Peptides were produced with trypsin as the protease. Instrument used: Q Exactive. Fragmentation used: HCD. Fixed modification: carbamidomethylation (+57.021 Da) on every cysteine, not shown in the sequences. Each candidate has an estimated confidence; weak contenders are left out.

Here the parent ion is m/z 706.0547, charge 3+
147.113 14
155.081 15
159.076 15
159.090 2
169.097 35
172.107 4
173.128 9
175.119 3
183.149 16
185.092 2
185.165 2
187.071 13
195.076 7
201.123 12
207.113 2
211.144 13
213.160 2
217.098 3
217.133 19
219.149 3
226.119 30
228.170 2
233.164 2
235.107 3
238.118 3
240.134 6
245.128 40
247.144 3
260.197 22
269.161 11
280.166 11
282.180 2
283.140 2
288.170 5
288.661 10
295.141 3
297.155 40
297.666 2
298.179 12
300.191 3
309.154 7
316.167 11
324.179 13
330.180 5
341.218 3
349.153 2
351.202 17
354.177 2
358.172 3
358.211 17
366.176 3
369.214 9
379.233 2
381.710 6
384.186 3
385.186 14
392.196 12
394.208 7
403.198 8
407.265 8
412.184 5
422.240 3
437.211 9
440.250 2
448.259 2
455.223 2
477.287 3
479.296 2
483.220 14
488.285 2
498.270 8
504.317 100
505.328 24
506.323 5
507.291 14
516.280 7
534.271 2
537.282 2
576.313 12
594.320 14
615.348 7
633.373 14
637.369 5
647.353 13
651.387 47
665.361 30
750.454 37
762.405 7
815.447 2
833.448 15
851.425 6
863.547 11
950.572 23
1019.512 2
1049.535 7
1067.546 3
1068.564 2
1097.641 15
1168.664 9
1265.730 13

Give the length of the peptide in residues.
21 residues in total.

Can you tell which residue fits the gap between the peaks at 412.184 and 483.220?
It works out to 71.036, which fits alanine (A) (residue mass 71.037).

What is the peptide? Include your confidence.
GEPGAAPLSAPAFSLVFPFLK, 99%

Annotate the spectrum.
147.113 y(1) +K | 260.197 y(2) +L | 407.265 y(3) +F | 504.317 y(4) +P | 651.387 y(5) +F | 750.454 y(6) +V | 863.547 y(7) +L | 950.572 y(8) +S | 1097.641 y(9) +F | 1168.664 y(10) +A | 1265.730 y(11) +P | 633.373 y(11)++ | 187.071 b(2) +GE | 412.184 b(5) +PGA | 483.220 b(6) +A | 851.425 b(10) | 1019.512 b(12) +PA | 159.076 a(2) | 384.186 a(5) | 455.223 a(6) | 226.119 int. PGA | 240.134 int. AAP | 282.180 int. APL | 297.155 int. PGAA | 300.191 int. SLV | 316.167 int. PAF | 358.211 int. PFL | 369.214 int. APLS | 392.196 int. FPF | 394.208 int. PGAAP | 403.198 int. PAFS | 507.291 int. PGAAPL | 516.280 int. PAFSL | 615.348 int. PAFSLV